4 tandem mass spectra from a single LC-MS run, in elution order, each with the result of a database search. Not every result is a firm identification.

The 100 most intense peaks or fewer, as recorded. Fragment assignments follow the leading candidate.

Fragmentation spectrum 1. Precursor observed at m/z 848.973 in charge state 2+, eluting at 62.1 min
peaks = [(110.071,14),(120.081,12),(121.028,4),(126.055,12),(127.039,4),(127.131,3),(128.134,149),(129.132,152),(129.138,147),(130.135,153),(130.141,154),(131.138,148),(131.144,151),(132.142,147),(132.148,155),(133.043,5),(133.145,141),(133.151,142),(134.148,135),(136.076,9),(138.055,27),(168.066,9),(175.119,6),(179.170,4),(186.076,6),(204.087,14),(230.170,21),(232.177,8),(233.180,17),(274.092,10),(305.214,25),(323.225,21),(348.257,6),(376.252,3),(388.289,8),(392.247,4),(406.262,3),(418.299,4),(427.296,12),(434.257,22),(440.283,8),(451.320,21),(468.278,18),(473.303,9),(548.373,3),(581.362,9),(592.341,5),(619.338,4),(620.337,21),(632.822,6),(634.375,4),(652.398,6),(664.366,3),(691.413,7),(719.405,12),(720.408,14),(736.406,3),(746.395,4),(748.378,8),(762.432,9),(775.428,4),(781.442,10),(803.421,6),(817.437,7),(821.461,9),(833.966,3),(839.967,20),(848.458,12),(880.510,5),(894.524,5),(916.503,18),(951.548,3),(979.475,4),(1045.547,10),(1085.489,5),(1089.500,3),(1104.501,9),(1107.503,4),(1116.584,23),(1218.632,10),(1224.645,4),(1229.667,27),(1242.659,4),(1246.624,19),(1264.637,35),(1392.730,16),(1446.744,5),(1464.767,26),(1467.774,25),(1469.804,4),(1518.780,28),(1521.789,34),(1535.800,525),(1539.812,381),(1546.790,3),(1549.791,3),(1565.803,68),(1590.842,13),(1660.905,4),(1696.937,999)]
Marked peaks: 1696.94 precursor, 132.15 reporter, 130.14 reporter, 130.14 reporter, 129.13 reporter, 131.14 reporter, 128.13 reporter, 131.14 reporter, 129.14 reporter, 132.14 reporter, 133.15 reporter, 133.15 reporter, 134.15 reporter, 1229.67 y9, 305.21 tag ion, 1116.58 y8, 451.32 y1, 839.97 precursor-H2O 2+, 1246.62 b9, 468.28 b1, 916.50 y6, 1045.55 y7, 1218.63 a9, 781.44 b4, 581.36 b2, 136.08 Y immonium, 440.28 a1, 817.44 y5, 652.40 b3, 880.51 b5, 746.40 y4, 127.13 reporter, 951.55 b6
Proposed sequence: (+304.21)-YLAEVASGEK(+304.21) with a sodium ion in place of a proton (+21.982 Da); the site is not settled (confidence 0.40)

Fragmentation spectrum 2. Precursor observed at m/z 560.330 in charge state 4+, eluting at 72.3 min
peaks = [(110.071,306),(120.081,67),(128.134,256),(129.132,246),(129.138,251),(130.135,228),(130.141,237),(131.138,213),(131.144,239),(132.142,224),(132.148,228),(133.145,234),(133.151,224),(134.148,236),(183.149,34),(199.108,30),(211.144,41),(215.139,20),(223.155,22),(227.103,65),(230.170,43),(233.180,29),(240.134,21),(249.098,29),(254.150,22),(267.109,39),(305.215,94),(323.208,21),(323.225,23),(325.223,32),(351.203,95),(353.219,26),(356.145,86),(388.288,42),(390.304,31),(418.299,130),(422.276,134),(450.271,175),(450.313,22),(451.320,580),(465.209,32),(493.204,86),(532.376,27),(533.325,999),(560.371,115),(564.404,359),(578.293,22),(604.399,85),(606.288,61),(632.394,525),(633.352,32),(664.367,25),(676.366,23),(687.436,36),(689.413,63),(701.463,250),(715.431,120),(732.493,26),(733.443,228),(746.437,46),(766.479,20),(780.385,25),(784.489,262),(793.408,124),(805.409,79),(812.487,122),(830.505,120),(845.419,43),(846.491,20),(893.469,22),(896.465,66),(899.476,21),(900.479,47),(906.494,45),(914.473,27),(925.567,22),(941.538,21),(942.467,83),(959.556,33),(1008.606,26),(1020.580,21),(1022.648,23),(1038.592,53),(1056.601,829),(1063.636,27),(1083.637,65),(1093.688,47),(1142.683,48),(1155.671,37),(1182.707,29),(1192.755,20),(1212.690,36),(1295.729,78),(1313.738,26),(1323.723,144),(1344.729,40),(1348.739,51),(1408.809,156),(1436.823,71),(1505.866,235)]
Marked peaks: 533.33 b2, 1056.60 y6, 451.32 y1, 632.39 b3, 564.40 y2, 110.07 H immonium, 128.13 reporter, 129.14 reporter, 701.46 y3, 129.13 reporter, 131.14 reporter, 130.14 reporter, 134.15 reporter, 1505.87 y11, 133.15 reporter, 733.44 b4, 130.14 reporter, 132.15 reporter, 132.14 reporter, 133.15 reporter, 131.14 reporter, 450.27 internal PLT(-18.01)GV, 1408.81 b11, 418.30 b1, 812.49 b5-H2O, 715.43 b4-H2O, 351.20 internal PLT(-18.01)G, 305.22 tag ion, 356.15 internal PEE, 493.20 internal PEEH, 604.40 a3, 1295.73 y9, 1083.64 b8, 227.10 internal PE, 606.29 internal PEEHI, 1038.59 y6-H2O, 211.14 internal PL, 267.11 internal EH, 1155.67 y7, 1212.69 y8, 183.15 internal PL-CO, 959.56 y5, 390.30 a1, 199.11 internal TP, 1182.71 b9, 249.10 internal EH-H2O, 1008.61 b7-H2O, 353.22 internal LT(-18.01)GV, 254.15 internal LT(-18.01)G, 925.57 b6-H2O, 240.13 internal T(-18.01)GV, 941.54 y5-H2O
Proposed sequence: (+304.21)-LDVTPLT(-18.01)GVPEEHIK(+304.21) (confidence 0.55) / (+304.21)-LDVT(-18.01)PLTGVPEEHIK(+304.21) (confidence 0.05)

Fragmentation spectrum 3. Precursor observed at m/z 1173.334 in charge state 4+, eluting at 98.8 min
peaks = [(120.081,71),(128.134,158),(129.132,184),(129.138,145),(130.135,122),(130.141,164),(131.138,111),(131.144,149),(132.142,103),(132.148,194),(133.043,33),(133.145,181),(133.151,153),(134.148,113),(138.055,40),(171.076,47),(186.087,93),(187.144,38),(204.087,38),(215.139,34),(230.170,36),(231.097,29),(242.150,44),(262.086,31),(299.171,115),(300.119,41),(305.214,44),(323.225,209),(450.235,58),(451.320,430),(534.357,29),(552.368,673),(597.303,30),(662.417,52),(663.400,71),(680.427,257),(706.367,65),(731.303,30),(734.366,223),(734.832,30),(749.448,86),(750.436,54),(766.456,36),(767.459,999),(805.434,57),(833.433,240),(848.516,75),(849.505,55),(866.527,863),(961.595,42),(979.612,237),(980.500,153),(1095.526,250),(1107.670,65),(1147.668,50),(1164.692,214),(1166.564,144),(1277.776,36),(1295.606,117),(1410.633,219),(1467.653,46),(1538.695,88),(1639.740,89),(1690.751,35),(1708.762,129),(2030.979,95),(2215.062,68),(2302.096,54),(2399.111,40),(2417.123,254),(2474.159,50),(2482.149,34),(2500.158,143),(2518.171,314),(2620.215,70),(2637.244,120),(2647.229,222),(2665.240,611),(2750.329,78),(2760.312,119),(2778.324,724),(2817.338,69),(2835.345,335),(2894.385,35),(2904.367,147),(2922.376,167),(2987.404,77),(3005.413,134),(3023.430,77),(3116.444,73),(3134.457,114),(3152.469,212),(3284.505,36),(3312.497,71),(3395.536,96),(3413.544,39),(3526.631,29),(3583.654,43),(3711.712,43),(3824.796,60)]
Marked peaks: 767.46 y4, 866.53 y5, 2778.32 b23, 552.37 y2, 2665.24 b22, 451.32 y1, 2835.35 b24, 2518.17 b21, 680.43 y3, 2417.12 b20, 979.61 y6, 2647.23 b22-H2O, 1164.69 y8, 3152.47 b27, 132.15 reporter, 129.13 reporter, 133.15 reporter, 2922.38 b25, 130.14 reporter, 128.13 reporter, 133.15 reporter, 131.14 reporter, 2904.37 b25-H2O, 129.14 reporter, 2500.16 b21-H2O, 3005.41 b26-H2O, 130.14 reporter, 2637.24 a22, 2760.31 b23-H2O, 299.17 internal LGQ, 3134.46 b27-H2O, 134.15 reporter, 131.14 reporter, 132.14 reporter, 3395.54 b29-H2O, 2030.98 b16, 186.09 internal GQ, 749.45 y4-H2O, 2750.33 a23, 3023.43 b26, 848.52 y5-H2O, 3312.50 b28, 120.08 F immonium, 663.40 y3-NH3, 2817.34 b24-H2O, 2215.06 b18, 1107.67 y7, 3824.80 b33, 849.51 y5-NH3, 2302.10 b19, 750.44 y4-NH3, 662.42 y3-H2O, 1147.67 y8-NH3, 305.21 tag ion, 242.15 internal LQ, 3583.65 b31, 3711.71 b32, 961.60 y6-H2O, 2399.11 b20-H2O, 3413.54 b29, 187.14 internal TL-CO, 3284.51 a28, 1277.78 y9, 2894.39 a25, 215.14 internal TL, 133.04 C(cam) immonium, 262.09 internal C(+57.02)T, 231.10 internal TE, 3526.63 b30, 534.36 y2-H2O
Proposed sequence: (+304.21)-Q(-17.03)PLQFHVFDAEDGATSPSSDTFLGSTEC(+57.02)TLGQIVSQTK(+304.21) (confidence 0.30) / (+304.21)-QPLQ(-17.03)FHVFDAEDGATSPSSDTFLGSTEC(+57.02)TLGQIVSQTK(+304.21) (confidence 0.30)

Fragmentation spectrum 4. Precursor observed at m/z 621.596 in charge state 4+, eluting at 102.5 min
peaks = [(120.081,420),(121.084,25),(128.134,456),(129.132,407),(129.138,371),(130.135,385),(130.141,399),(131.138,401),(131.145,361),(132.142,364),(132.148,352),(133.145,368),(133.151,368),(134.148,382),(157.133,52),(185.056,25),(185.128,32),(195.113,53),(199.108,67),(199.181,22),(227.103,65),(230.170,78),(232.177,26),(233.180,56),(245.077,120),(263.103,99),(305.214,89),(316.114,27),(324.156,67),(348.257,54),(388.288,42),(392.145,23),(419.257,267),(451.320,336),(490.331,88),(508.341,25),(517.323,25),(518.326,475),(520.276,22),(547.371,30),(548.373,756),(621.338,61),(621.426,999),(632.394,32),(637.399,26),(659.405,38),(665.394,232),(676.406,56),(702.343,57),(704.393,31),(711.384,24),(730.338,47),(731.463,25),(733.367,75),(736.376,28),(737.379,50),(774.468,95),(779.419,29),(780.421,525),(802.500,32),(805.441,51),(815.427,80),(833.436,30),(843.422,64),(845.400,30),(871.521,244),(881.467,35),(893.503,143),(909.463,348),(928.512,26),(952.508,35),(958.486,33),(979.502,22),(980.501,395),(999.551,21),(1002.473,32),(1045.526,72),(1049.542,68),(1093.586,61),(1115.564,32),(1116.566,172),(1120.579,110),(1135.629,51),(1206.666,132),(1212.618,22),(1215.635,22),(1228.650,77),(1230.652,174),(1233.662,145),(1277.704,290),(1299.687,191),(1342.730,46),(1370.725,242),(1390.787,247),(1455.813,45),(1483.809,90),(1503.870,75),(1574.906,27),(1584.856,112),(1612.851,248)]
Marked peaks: nothing assigned
Proposed sequence: unassigned

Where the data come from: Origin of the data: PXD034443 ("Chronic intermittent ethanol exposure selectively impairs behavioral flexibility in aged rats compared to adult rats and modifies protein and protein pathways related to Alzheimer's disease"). Sample species: Rattus norvegicus. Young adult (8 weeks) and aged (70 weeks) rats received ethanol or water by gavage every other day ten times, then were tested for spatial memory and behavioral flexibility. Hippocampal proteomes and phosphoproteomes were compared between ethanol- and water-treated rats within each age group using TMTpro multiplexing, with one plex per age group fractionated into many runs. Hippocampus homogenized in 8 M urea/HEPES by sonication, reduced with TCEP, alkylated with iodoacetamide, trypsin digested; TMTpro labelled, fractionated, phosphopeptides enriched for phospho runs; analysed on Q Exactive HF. The sample: material: hippocampus; time: aged (70 weeks old at start); tmt mix: ethanol gavage and water gavage rats; fraction: 3. Digest: trypsin. Analysis was carried out on Q Exactive HF.